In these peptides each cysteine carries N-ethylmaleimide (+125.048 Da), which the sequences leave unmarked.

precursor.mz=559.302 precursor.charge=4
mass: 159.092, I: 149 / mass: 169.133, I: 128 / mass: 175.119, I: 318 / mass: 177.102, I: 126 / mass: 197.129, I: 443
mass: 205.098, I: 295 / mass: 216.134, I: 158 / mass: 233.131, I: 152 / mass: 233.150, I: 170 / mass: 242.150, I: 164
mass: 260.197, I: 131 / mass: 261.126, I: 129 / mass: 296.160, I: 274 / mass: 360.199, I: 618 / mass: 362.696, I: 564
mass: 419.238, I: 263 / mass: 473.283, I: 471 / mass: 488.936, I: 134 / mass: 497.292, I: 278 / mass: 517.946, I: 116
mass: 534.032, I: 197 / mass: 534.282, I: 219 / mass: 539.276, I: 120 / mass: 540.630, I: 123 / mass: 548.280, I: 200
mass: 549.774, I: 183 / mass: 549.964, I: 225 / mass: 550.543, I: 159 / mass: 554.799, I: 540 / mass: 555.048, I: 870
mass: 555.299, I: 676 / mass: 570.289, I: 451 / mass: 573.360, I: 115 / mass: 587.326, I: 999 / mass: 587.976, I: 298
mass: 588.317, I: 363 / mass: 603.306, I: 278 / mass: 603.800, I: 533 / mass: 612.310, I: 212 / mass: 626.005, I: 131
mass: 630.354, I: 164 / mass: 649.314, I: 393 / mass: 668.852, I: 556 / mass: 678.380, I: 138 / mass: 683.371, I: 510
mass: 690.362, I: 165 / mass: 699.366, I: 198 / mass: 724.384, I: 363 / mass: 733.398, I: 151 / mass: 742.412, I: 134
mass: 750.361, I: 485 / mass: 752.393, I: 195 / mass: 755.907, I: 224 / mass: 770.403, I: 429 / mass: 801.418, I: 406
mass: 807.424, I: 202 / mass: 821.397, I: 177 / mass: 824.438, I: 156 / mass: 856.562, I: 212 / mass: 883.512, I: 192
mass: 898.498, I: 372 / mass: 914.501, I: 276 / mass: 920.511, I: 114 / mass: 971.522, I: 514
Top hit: [Acetyl]-LREEISKLQEEIHNLGQR
Estimated probability: 70%
Precursor neutral mass: 2233.179 Da
Annotated peaks: y1+ at 175.119; internal-SK at 216.134; internal-LQ at 242.150; y3+ at 360.199; y6++ at 362.696; y7++ at 419.238; y4+ at 473.283; y12+++ at 488.936; b8-H2O++ at 497.292; y13+++ at 517.946; y9-H2O++ at 539.276; y9++ at 548.280; b13+++ at 549.964; precursor-H2O++++ at 554.799; precursor-NH3++++ at 555.048; precursor-NH3++++ M+1 at 555.299; b4+ at 570.289; y5+ at 587.326; b14+++ at 587.976; y10-H2O++ at 603.306; y10-NH3++ at 603.800; y10++ at 612.310; y11++ at 668.852; b5+ at 683.371; b11-H2O++ at 690.362; b11++ at 699.366; y6+ at 724.384; a6+ at 742.412; b6-H2O+ at 752.393; b12++ at 755.907; b6+ at 770.403; b13++ at 824.438; b7+ at 898.498

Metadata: This sample is of Drosophila melanogaster origin. Recorded for this sample: strain: S2R+; material: cells; genotype: control knockdown (lacZ dsRNA). The protein sample was treated with trypsin for digestion. Instrument: Q Exactive Plus, HCD.